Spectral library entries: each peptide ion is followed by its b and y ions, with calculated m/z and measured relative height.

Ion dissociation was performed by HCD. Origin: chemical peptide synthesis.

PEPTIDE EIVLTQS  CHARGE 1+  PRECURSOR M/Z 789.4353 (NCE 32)
[
> 234.108/260 [y(2)]
> 243.134/999 [b(2)]
> 335.156/210 [y(3)]
> 342.202/799 [b(3)]
> 455.286/170 [b(4)]
> 556.334/60 [b(5)]
]

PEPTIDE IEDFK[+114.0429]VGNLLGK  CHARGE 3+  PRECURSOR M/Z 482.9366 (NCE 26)
[
> 147.113/30 [y(1)]
> 204.134/250 [y(2)]
> 243.134/390 [b(2)]
> 317.218/160 [y(3)]
> 350.721/40 [y(7)^2]
> 358.161/130 [b(3)]
> 374.187/110 [b(5)^2]
> 423.721/50 [b(6)^2]
> 430.302/80 [y(4)]
> 452.232/10 [b(7)^2]
> 471.790/160 [y(8)^2]
> 505.229/220 [b(4)]
> 544.345/130 [y(5)]
> 545.324/180 [y(9)^2]
> 565.796/20 [b(9)^2]
> 601.367/999 [y(6)]
> 602.838/340 [y(10)^2]
> 667.359/370 [y(11)^2]
> 700.435/559 [y(7)]
> 747.367/120 [b(5)]
> 846.436/20 [b(6)]
> 942.573/60 [y(8)]
> 1017.500/20 [b(8)]
> 1130.584/30 [b(9)]
]

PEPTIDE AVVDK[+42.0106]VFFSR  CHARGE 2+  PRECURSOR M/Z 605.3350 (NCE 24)
[
> 171.113/609 [b(2)]
> 175.119/70 [y(1)]
> 262.151/230 [y(2)]
> 270.181/140 [b(3)]
> 385.208/240 [b(4)]
> 409.219/340 [y(3)]
> 413.235/80 [y(6)^2]
> 470.748/120 [y(7)^2]
> 520.282/969 [y(8)^2]
> 555.314/140 [b(5)]
> 556.288/699 [y(4)]
> 569.816/20 [y(9)^2]
> 654.382/170 [b(6)]
> 655.356/440 [y(5)]
> 801.451/90 [b(7)]
> 825.462/230 [y(6)]
> 940.489/869 [y(7)]
> 948.519/70 [b(8)]
> 1039.557/999 [y(8)]
]

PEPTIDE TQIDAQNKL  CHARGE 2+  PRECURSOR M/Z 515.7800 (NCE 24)
[
> 132.102/10 [y(1)]
> 230.114/969 [b(2)]
> 260.197/40 [y(2)]
> 343.198/130 [b(3)]
> 374.240/60 [y(3)]
> 401.227/10 [y(7)^2]
> 450.233/50 [b(8)^2]
> 458.225/40 [b(4)]
> 465.256/50 [y(8)^2]
> 502.298/40 [y(4)]
> 529.262/30 [b(5)]
> 573.336/130 [y(5)]
> 657.320/40 [b(6)]
> 688.362/440 [y(6)]
> 771.363/30 [b(7)]
> 801.446/999 [y(7)]
> 929.505/10 [y(8)]
]

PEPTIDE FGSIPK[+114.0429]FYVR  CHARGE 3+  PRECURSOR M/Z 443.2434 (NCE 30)
[
> 175.119/150 [y(1)]
> 205.097/170 [b(2)]
> 274.187/110 [y(2)]
> 292.129/240 [b(3)]
> 413.732/30 [y(5)^2]
> 437.251/350 [y(3)]
> 462.259/999 [y(6)^2]
> 518.801/30 [y(7)^2]
> 562.317/20 [y(8)^2]
> 584.319/659 [y(4)]
> 744.404/10 [b(6)]
> 826.457/110 [y(5)]
> 923.510/310 [y(6)]
]

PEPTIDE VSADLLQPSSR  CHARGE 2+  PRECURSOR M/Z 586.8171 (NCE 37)
[
> 175.119/100 [y(1)]
> 187.108/210 [b(2)]
> 258.145/20 [b(3)]
> 262.151/30 [y(2)]
> 349.183/30 [y(3)]
> 373.172/140 [b(4)]
> 446.236/999 [y(4)]
> 486.256/40 [b(5)]
> 574.294/470 [y(5)]
> 599.340/10 [b(6)]
> 687.378/609 [y(6)]
> 800.462/330 [y(7)]
> 915.489/270 [y(8)]
> 986.527/280 [y(9)]
> 1073.559/240 [y(10)]
]

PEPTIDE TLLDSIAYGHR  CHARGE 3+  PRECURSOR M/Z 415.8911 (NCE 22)
[
> 175.119/30 [y(1)]
> 215.139/270 [b(2)]
> 266.635/50 [y(4)^2]
> 302.154/50 [y(5)^2]
> 312.178/30 [y(2)]
> 328.223/20 [b(3)]
> 358.696/30 [y(6)^2]
> 369.199/180 [y(3)]
> 402.212/150 [y(7)^2]
> 459.725/210 [y(8)^2]
> 516.267/999 [y(9)^2]
> 530.282/30 [b(5)]
> 532.263/280 [y(4)]
> 572.809/90 [y(10)^2]
> 603.300/400 [y(5)]
> 643.366/10 [b(6)]
> 716.384/50 [y(6)]
> 803.416/110 [y(7)]
> 918.443/60 [y(8)]
]

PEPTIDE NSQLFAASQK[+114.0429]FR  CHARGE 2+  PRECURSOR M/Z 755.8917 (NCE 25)
[
> 175.119/90 [y(1)]
> 202.082/60 [b(2)]
> 322.187/110 [y(2)]
> 330.141/539 [b(3)]
> 443.225/500 [b(4)]
> 534.783/30 [y(8)^2]
> 564.325/140 [y(3)]
> 590.293/150 [b(5)]
> 591.325/40 [y(9)^2]
> 655.354/150 [y(10)^2]
> 661.330/120 [b(6)]
> 692.384/140 [y(4)]
> 698.870/180 [y(11)^2]
> 732.367/90 [b(7)]
> 779.416/589 [y(5)]
> 819.400/20 [b(8)]
> 850.453/659 [y(6)]
> 921.490/879 [y(7)]
> 947.458/10 [b(9)]
> 1068.558/999 [y(8)]
> 1181.643/390 [y(9)]
> 1189.596/40 [b(10)]
> 1309.701/40 [y(10)]
> 1336.664/30 [b(11)]
]

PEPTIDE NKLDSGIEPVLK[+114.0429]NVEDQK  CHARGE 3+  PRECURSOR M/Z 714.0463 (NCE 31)
[
> 147.113/200 [y(1)]
> 275.171/270 [y(2)]
> 356.229/270 [b(3)]
> 390.198/170 [y(3)]
> 429.222/110 [b(8)^2]
> 471.256/110 [b(4)]
> 477.748/180 [b(9)^2]
> 487.749/130 [y(7)^2]
> 519.241/300 [y(4)]
> 527.282/50 [b(10)^2]
> 544.291/310 [y(8)^2]
> 558.288/90 [b(5)]
> 593.825/70 [y(9)^2]
> 615.310/310 [b(6)]
> 618.309/220 [y(5)]
> 642.351/929 [y(10)^2]
> 704.893/50 [b(12)^2]
> 728.394/509 [b(7)]
> 732.352/559 [y(6)]
> 811.449/70 [b(14)^2]
> 857.436/999 [b(8)]
> 892.955/120 [y(15)^2]
> 933.484/60 [b(16)^2]
> 949.497/60 [y(16)^2]
> 974.490/569 [y(7)]
> 1053.557/330 [b(10)]
> 1087.574/629 [y(8)]
> 1166.642/130 [b(11)]
> 1186.643/100 [y(9)]
> 1283.695/340 [y(10)]
> 1412.738/50 [y(11)]
]